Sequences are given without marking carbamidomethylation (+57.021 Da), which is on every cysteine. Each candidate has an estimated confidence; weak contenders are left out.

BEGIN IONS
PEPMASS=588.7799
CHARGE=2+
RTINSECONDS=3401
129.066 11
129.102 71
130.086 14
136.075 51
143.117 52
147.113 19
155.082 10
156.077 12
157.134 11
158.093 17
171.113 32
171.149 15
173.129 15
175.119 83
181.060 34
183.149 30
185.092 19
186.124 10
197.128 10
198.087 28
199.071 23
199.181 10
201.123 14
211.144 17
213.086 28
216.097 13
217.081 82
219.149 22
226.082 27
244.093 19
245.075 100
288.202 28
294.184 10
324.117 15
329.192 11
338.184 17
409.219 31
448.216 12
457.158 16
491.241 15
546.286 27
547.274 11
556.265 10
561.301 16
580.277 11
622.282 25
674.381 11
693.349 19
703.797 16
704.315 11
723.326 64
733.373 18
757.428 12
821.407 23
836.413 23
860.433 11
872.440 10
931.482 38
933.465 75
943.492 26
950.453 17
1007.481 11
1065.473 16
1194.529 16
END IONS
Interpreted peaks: 158.093 (y1-17), 175.119 (y1), 216.097 (a2), 226.082 (b2-18), 244.093 (b2), 324.117 (b3-17), 491.241 (y4), 622.282 (y5), 723.326 (y6), 836.413 (y7), 933.465 (y8)
Likeliest peptide: QDPLTMNMAR
Assignment confidence: confident, 99%
Calculated monoisotopic mass: 1175.5427 Da | Error: +2.2 ppm | Intensity explained: 24% | Protein: UDP-N-acetylmuramoylalanine--D-glutamate ligase (murD, Q1LIM4) | Position in protein: 239-248
Likely also present: DELPDEDEQFHAYR/3 at m/z 588.59, with 245.075 (b2), 338.184 (y2), 409.219 (y3), 693.349 (y5), 821.407 (y6), 950.453 (y7), 1065.473 (y8)

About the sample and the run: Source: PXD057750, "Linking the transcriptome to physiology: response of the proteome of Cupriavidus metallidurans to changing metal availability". The sample originates from Cupriavidus metallidurans CH34. Sample conditions: medium: Tris-buffered mineral salt medium with sodium gluconate. Proteins were digested with trypsin. Instrument: Orbitrap Exploris 480 (fragmentation by HCD).